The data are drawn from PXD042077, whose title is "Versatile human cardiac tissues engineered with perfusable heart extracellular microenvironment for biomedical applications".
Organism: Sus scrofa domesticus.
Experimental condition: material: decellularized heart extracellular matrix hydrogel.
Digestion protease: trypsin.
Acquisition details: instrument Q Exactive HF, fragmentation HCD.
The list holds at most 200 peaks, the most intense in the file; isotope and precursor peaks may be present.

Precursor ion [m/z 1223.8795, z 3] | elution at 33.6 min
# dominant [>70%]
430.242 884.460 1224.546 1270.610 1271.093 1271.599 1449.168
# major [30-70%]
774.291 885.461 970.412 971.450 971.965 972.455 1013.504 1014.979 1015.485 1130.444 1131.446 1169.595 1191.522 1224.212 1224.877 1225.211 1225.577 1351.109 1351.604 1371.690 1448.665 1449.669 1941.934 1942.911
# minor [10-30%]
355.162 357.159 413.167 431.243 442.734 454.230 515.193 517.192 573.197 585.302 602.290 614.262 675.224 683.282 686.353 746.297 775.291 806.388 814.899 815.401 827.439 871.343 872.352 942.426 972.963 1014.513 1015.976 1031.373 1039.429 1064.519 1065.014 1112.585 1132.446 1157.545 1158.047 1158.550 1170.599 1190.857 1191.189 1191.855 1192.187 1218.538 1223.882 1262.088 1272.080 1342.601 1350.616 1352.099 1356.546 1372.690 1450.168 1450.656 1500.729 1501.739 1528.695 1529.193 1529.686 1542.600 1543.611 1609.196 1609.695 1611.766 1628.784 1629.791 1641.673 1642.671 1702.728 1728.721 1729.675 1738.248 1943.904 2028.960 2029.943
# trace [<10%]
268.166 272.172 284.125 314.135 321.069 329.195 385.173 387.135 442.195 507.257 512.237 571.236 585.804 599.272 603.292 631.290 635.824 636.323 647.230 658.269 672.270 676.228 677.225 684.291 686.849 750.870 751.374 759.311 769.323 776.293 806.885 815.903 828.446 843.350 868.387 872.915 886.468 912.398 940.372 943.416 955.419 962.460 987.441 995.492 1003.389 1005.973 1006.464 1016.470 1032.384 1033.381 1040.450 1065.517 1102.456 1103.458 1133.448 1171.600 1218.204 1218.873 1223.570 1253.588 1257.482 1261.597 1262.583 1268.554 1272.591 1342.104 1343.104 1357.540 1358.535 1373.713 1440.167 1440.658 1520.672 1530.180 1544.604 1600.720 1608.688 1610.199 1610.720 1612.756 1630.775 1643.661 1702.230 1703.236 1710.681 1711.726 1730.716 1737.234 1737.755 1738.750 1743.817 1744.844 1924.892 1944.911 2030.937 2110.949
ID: VPAGEC[Carbamidomethyl]C[Carbamidomethyl]PVC[Carbamidomethyl]PEGEVSPTDQETTGVEGPKGDTGPR [confident, 98%]
Modifications: carbamidomethylation on C6, carbamidomethylation on C7 and carbamidomethylation on C10 | Formula: C149H237N43O59S3 | Monoisotopic mass: 3668.6029 Da | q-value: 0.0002 | Source protein: Alpha1 chain of type I collagen (COL1A1, A0A1S7J210) | Residues: 89-123 | Species: Sus scrofa | Precursor neutral mass: 3668.617 Da | Order not shown by the fragments: G4-E5, P11-E12, G13-E14, P17-T18, G24-V25, P28-K29, G30-D31, P34-R35
Assignments: y2 +PR 272.17; y3 +G 329.20; y4 +T 430.24; y6 +GD 602.29; y8 +PK 827.44; y9 +G 884.46; y9²⁺ 442.73; y10 +E 1013.50; y10²⁺ 507.26; y12 +GV 1169.60; y12²⁺ 585.30; y13²⁺ +T 635.82; y14 +T 1371.69; y14²⁺ 686.35; y15 +E 1500.73; y15²⁺ 750.87; y16 +Q 1628.78; y16²⁺ 814.90; y17 +D 1743.82; y19 +PT 1941.93; y20 +S 2028.96; y20²⁺ 1014.98; y21²⁺ +V 1064.52; y23²⁺ +GE 1157.55; y26²⁺ +C[Carbamidomethyl]PE 1350.62; y28²⁺ +PV 1448.67; y29²⁺ +C[Carbamidomethyl] 1528.70; y30²⁺ +C[Carbamidomethyl] 1608.69; y33²⁺ +AGE 1737.23; y34³⁺ +P 1190.86; b3 +VPA 268.17; b5 +GE 454.23; b6 +C[Carbamidomethyl] 614.26; b7 +C[Carbamidomethyl] 774.29; b8 +P 871.34; b9 +V 970.41; b10 +C[Carbamidomethyl] 1130.44; b12 +PE 1356.55; b14 +GE 1542.60; b15 +V 1641.67; b16 +S 1728.72; y10-H2O 995.49; y16-NH3 1611.77; y16-NH3²⁺ 806.39; y19-NH3 1924.89; y19-H2O²⁺ 962.46; y20-H2O²⁺ 1005.97; y25-H2O²⁺ 1261.60; y25-NH3²⁺ 1262.09; y26-NH3²⁺ 1342.10; y28-NH3²⁺ 1440.17; b16-H2O 1710.68; a7 746.30; a8 843.35; a9 942.43; a10 1102.46; prec-NH3³⁺ 1218.20; prec³⁺ 1223.88; PEG internal 284.13; PTD internal 314.14; C[Carbamidomethyl]C[Carbamidomethyl] internal 321.07; PAGE internal 355.16; C[Carbamidomethyl]PV internal 357.16; C[Carbamidomethyl]PE internal 387.14; PEGE internal 413.17; PTDQ internal 442.20; PEGEV internal 512.24; PAGEC[Carbamidomethyl] internal 515.19; C[Carbamidomethyl]C[Carbamidomethyl]PV internal 517.19; PTDQE internal 571.24; PEGEVS internal 599.27; PAGEC[Carbamidomethyl]C[Carbamidomethyl] internal 675.22; y4 M+1 431.24; y12²⁺ M+1 585.80; y6 M+1 603.29; y13²⁺ M+1 636.32; PAGEC[Carbamidomethyl]C[Carbamidomethyl] internal M+1 676.23; PAGEC[Carbamidomethyl]C[Carbamidomethyl] internal M+2 677.23; y14²⁺ M+1 686.85; y15²⁺ M+1 751.37; b7 M+1 775.29; b7 M+2 776.29; y16-NH3²⁺ M+1 806.89; y16²⁺ M+1 815.40; y16²⁺ M+2 815.90; y8 M+1 828.45; b8 M+1 872.35; y9 M+1 885.46; y9 M+2 886.47; y10 M+1 1014.51; y20²⁺ M+1 1015.49; y21²⁺ M+1 1065.01; y21²⁺ M+2 1065.52; a10 M+1 1103.46; b10 M+1 1131.45; b10 M+2 1132.45; b10 M+3 1133.45; y23²⁺ M+1 1158.05; y23²⁺ M+2 1158.55; y12 M+1 1170.60; y12 M+2 1171.60; y34³⁺ M+1 1191.19; y34³⁺ M+2 1191.52; y34³⁺ M+3 1191.86; prec-NH3³⁺ M+1 1218.54; prec-NH3³⁺ M+2 1218.87; prec³⁺ M+1 1224.21; prec³⁺ M+2 1224.55; prec³⁺ M+3 1224.88; y25-NH3²⁺ M+1 1262.58; y26-NH3²⁺ M+1 1342.60; y26-NH3²⁺ M+2 1343.10; y26²⁺ M+1 1351.11; y26²⁺ M+2 1351.60; y26²⁺ M+3 1352.10; b12 M+1 1357.54; b12 M+2 1358.54; y14 M+1 1372.69; y28-NH3²⁺ M+1 1440.66; y28²⁺ M+1 1449.17; y28²⁺ M+2 1449.67; y28²⁺ M+3 1450.17; y15 M+1 1501.74; y29²⁺ M+1 1529.19; y29²⁺ M+2 1529.69; y29²⁺ M+3 1530.18; b14 M+1 1543.61; b14 M+2 1544.60; y30²⁺ M+1 1609.20; y30²⁺ M+2 1609.70; y30²⁺ M+3 1610.20; y16 M+1 1629.79; b15 M+1 1642.67; b15 M+2 1643.66